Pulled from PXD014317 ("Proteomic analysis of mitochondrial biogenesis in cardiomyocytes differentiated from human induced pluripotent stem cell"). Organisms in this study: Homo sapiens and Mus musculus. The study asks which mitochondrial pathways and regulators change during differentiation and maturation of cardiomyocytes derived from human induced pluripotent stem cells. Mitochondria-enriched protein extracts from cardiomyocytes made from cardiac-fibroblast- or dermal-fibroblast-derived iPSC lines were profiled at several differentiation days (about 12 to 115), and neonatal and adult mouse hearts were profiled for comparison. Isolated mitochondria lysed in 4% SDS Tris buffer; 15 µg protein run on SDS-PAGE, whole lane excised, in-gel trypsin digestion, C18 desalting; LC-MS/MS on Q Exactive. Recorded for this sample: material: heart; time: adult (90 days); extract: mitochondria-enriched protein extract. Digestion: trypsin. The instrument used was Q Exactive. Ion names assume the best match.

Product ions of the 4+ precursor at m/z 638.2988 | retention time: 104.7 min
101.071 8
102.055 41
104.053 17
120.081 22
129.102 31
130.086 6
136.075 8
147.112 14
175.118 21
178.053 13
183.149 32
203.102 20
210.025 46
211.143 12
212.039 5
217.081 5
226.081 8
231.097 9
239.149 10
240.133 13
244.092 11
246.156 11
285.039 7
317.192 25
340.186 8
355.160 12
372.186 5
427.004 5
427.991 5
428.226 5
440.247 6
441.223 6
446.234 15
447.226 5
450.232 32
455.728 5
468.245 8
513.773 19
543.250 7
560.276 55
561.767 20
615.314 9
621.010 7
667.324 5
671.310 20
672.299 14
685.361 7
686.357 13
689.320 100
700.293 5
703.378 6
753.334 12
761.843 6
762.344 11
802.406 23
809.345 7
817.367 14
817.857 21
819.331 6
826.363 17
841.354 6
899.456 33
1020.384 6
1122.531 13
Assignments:
* 175.12 = y1+
* 246.16 = y2+
* 317.19 = y3+
* 446.23 = y4+
* 560.28 = y5+
* 689.32 = y6+
* 802.41 = y7+
* 899.46 = y8+
* 450.23 = y8++
* 372.19 = b3+
* 703.38 = b6+
* 761.84 = b13++
* 826.36 = b14++
* 428.23 = y4-H2O+
* 543.25 = y5-NH3+
* 671.31 = y6-H2O+
* 672.30 = y6-NH3+
* 441.22 = y8-H2O++
* 239.15 = b2-H2O+
* 240.13 = b2-NH3+
* 120.08 = b2-H2O++
* 355.16 = b3-NH3+
* 468.25 = b4-NH3+
* 615.31 = b5-NH3+
* 685.36 = b6-H2O+
* 753.33 = b13-NH3++
* 817.37 = b14-H2O++
* 817.86 = b14-NH3++
* 101.07 = a1+
* 183.15 = internal-PI-CO
* 211.14 = internal-PI
* 217.08 = internal-SE
* 226.08 = internal-EN-H2O
* 244.09 = internal-EN
* 340.19 = internal-EPI
* 447.23 = internal-DIFA
* 102.06 = imm(E)
* 104.05 = imm(M)
* 762.34 = b13++ 13C
ID: QKDIFAMDDKSENEPIENEAAR
Confidence in the match: near certain
Modified residues: none
Theoretical neutral mass: 2549.1704 Da
Matched intensity: 71%
Bonds covered: 11 of 21
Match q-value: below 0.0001
Protein match: Succinate--CoA ligase [GDP-forming] subunit beta, mitochondrial (Suclg2, Q9Z2I8)
Position in protein: 271-292
Measured neutral mass: 2549.166 Da
Order not shown by the fragments: Q1-D3, I4-A6, M7-N13